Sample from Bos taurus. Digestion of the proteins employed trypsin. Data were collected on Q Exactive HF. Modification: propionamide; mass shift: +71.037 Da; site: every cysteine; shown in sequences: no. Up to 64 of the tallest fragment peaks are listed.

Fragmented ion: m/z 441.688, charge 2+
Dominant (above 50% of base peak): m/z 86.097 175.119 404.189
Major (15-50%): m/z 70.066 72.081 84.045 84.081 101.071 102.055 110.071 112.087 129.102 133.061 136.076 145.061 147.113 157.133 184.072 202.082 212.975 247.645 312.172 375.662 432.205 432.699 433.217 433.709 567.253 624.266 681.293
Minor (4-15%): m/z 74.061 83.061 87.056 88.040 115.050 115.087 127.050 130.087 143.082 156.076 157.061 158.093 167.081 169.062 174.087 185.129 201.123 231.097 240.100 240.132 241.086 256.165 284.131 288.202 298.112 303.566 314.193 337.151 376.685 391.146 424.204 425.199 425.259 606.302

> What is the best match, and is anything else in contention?
GGSGGYGGDR
Confidence: very high

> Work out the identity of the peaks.
175.12	y(1)
404.19	y(4)
567.25	y(5)
284.13	y(5)²⁺
681.29	y(7)
115.05	b(2)
202.08	b(3)
158.09	y(1)-NH3
375.66	y(8)-H2O²⁺
184.07	b(3)-H2O
298.11	b(5)-H2O
87.06	a(2)
174.09	a(3)
88.04	immonium D
112.09	immonium R-NH3
136.08	immonium Y

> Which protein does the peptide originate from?
TATA-box binding protein associated factor 15 (TAF15, A0AAA9SH86), residues 549 to 558.